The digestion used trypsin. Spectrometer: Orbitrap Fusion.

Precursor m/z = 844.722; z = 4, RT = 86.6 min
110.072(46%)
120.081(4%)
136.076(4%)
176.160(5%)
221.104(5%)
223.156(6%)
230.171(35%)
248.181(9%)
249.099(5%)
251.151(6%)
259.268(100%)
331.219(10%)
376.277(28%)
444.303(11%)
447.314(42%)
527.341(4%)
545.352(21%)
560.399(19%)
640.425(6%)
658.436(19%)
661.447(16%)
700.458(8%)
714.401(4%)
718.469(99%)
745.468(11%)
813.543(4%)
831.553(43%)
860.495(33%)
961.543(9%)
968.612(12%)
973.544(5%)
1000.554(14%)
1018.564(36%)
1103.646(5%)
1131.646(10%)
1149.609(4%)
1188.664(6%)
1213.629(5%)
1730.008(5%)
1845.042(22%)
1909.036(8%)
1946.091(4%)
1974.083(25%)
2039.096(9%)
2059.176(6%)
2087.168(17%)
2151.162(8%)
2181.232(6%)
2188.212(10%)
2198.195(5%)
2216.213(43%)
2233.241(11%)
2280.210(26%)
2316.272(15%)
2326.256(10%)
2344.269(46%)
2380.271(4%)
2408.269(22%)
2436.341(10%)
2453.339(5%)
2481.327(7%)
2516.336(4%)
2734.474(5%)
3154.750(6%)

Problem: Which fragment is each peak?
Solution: y1 = 376.277; y2 = 447.314; y3 = 560.399; y4 = 661.447; y5 = 718.469; y6 = 831.553; y7 = 968.612; y15 = 2188.212; b1 = 331.219; b2 = 444.303; b3 = 545.352; b4 = 658.436; b5 = 745.468; b6 = 860.495; b7 = 961.543; b8 = 1018.564; b9 = 1131.646; b10 = 1188.664; b14 = 1909.036; b16 = 2151.162; b17 = 2280.210; b18 = 2408.269; y5-18 = 700.458; y6-18 = 813.543; y16-64 = 2181.232; b3-18 = 527.341; b4-18 = 640.425; b8-18 = 1000.554; b13-64 = 1730.008; b14-64 = 1845.042; b15-64 = 1974.083; b16-64 = 2087.168; b17-64 = 2216.213; b18-64 = 2344.269; b19-64 = 2481.327; a18 = 2380.271; internal-HL-28 = 223.156; internal-HL = 251.151; immonium H = 110.072; cleaved tag = 230.171

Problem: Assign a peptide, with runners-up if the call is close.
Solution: [TMT6plex]-TLTISDTGIGM[Oxidation]TK[TMT6plex]DELEQHLGTIAK[TMT6plex]
ID confidence: 99%

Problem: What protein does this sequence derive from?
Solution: Chaperone protein HtpG (htpG, P46208), residues 72 to 96.

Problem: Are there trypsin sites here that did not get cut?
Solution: The sequence shows 1: after K13.